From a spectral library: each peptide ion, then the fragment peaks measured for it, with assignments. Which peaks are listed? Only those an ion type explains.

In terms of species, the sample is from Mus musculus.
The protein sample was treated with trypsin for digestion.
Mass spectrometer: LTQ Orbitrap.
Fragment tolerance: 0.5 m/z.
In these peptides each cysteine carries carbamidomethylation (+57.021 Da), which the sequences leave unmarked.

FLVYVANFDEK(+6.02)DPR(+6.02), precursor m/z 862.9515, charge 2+
  278.3|27 "y2"
  656.6|2 "y5"
  1032.5|2 "y8"
  1185.6|3 "y10-NH3"
  1446.8|9 "y12-H2O"
  1447.7|100 "b12"
  1448.7|15 "b12 iso1"
Reliability: secure

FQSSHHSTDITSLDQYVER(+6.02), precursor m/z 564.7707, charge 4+
  310.2|17 "y2"
  350.9|5 "y5++"
  409.4|59 "y3"
  410.3|4 "y3 iso1"
  519.8|43 "b14+++"
  555.4|16 "y4-NH3"
  570.8|5 "b10++"
  572.3|25 "y4"
  616.8|100 "b16+++"
  621.2|16 "b11++"
  655.9|35 "b12-H2O++"
  664.8|37 "b12++"
  692.9|17 "b18+++"
  700.4|16 "y5"
  712.4|14 "b13-H2O++"
  721.3|38 "b13++"
  779.1|36 "b14++"
  815.4|10 "y6"
  842.8|59 "b15++"
  924.7|13 "b16++"
Reliability: secure